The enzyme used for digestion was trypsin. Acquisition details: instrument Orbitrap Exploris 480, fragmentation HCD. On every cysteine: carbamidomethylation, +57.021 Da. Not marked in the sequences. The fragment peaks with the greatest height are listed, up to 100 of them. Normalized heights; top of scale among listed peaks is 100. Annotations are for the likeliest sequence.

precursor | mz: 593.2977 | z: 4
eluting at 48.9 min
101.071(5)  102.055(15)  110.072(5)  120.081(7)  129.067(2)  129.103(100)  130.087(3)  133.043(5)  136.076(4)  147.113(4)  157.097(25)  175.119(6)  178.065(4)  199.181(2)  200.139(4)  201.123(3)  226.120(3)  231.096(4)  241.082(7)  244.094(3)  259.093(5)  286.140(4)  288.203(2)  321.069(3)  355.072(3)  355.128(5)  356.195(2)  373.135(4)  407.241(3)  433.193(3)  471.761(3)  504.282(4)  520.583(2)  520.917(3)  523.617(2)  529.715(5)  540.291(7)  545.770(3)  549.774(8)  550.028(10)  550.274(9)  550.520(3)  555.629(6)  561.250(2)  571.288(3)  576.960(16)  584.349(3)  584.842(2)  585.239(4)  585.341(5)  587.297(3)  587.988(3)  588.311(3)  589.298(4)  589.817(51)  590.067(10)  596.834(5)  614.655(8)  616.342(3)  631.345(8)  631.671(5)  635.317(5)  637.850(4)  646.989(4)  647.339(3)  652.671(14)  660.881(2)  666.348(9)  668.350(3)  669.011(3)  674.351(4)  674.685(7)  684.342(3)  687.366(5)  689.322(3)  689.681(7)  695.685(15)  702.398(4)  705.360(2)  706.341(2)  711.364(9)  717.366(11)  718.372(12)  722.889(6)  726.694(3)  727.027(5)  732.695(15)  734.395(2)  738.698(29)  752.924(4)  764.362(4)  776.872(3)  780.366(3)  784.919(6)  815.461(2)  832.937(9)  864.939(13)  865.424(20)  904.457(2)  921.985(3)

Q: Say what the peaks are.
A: 129.103 is a2, 738.698 is y18^3, 157.097 is b2, 576.960 is y14^3, 732.695 is b19^3, 102.055 is E immonium, 695.685 is y17^3, 652.671 is y16^3, 864.939 is y14^2, 832.937 is y14-CH4SO^2, 614.655 is y15^3, 540.291 is y9^2, 175.119 is y1, 784.919 is y13^2, 110.072 is H immonium, 133.043 is C(cam) immonium, 596.834 is y10^2, 355.128 is EEN-H2O internal, 373.135 is EEN internal, 286.140 is b3, 752.924 is y13-CH4SO^2, 702.398 is y12-CH4SO^2, 407.241 is y7^2, 471.761 is y8^2, 523.617 is y13^3, 734.395 is y12^2, 660.881 is y11^2

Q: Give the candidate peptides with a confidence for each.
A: {"GVEENICTM[Oxidation]KLHENIARPSR": 0.99}

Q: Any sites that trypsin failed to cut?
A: 1, after K10.

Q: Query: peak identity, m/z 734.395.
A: The peak at m/z 734.395 is assigned to y12^2, which represents the last 12 residues (MKLHENIARPSR), charge 2+.